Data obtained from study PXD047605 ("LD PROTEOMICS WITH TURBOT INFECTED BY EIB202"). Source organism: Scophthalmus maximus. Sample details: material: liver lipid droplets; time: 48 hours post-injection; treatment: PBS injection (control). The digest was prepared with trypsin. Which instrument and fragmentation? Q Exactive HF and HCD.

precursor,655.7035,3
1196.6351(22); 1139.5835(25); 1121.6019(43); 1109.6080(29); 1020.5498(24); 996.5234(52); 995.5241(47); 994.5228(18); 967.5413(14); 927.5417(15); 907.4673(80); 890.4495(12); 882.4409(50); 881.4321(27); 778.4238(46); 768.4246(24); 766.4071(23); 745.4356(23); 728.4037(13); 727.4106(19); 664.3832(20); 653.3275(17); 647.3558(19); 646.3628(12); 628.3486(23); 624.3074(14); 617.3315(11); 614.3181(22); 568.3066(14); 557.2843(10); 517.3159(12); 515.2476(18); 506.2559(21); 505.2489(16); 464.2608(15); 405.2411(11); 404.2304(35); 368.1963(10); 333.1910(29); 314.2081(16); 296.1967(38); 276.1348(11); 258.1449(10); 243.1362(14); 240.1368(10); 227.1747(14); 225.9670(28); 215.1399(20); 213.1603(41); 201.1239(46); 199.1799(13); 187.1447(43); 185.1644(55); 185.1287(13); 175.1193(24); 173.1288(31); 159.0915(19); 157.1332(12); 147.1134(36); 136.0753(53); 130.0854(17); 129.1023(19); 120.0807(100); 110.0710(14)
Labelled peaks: 147.11 = y1 +K, 333.19 = y2 +W, 404.23 = y3 +A, 517.32 = y4 +L, 664.38 = y5 +F, 778.42 = y6 +N, 907.47 = y7 +E, 1020.55 = y8 +I, 1121.60 = y9 +T, 213.16 = b2 +VL, 646.36 = b6, 745.44 = b7 +V, 129.10 = y1-H2O, 130.09 = y1-NH3, 647.36 = y5-NH3, 890.45 = y7-NH3, 628.35 = b6-H2O, 727.41 = b7-H2O, 728.40 = b7-NH3, 927.54 = b9-H2O, 185.16 = a2, 157.13 = internal LA-CO, 173.13 = internal TV-CO, 185.13 = internal LA, 187.14 = internal TI-CO, 201.12 = internal TV, 215.14 = internal TI, 240.14 = internal GTV-H2O, 243.14 = internal IE, 258.14 = internal GTV, 276.13 = internal FQ, 296.20 = internal VTI-H2O, 314.21 = internal VTI, 120.08 = F immonium, 159.09 = W immonium
Call: VLFQGTVVTIENFLAWK
How sure: 0.90
Modifications: none | Chemical formula: C95H145N21O24 | Monoisotopic mass: 1964.0771 Da | Bonds covered: 12 of 16 | Measured neutral mass: 1964.089 Da